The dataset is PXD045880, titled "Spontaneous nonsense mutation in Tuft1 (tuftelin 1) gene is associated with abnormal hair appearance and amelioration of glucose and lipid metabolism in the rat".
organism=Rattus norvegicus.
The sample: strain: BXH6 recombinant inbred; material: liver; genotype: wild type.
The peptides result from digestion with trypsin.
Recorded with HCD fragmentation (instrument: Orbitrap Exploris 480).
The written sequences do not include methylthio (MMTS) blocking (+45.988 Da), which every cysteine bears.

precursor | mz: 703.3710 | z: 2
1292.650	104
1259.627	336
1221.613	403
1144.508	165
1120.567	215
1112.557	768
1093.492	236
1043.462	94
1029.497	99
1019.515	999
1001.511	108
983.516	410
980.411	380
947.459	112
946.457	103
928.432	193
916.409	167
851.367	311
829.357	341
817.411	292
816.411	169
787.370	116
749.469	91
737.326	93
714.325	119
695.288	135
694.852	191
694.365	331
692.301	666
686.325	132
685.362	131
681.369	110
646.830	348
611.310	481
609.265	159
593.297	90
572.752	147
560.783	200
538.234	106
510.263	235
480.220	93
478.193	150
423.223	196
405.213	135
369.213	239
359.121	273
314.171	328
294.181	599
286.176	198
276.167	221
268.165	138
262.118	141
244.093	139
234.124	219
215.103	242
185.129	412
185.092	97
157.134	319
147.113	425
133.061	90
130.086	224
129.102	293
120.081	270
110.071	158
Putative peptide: LATTPERVDEFK
Reliability: secure
Mods: none | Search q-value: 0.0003 | From protein: Dimethylglycine dehydrogenase, mitochondrial (Dmgdh, Q63342) | Position in protein: 130-141 | Organism: Rattus norvegicus
Ion assignments: y(1) 147.11, y(2) 294.18, y(3) 423.22, y(8) 1019.52, y(8)²⁺ 510.26, y(9) 1120.57, y(9)²⁺ 560.78, y(10) 1221.61, y(10)²⁺ 611.31, y(11) 1292.65, y(11)²⁺ 646.83, b(2) 185.13, b(3) 286.18, b(9) 983.52, b(10) 1112.56, b(11) 1259.63, y(1)-H2O 129.10, y(1)-NH3 130.09, y(3)-H2O 405.21, y(8)-H2O 1001.51, b(3)-H2O 268.17, b(4)-H2O 369.21, a(2) 157.13, precursor-H2O²⁺ 694.37, precursor-NH3²⁺ 694.85, int VD 215.10, imm. F 120.08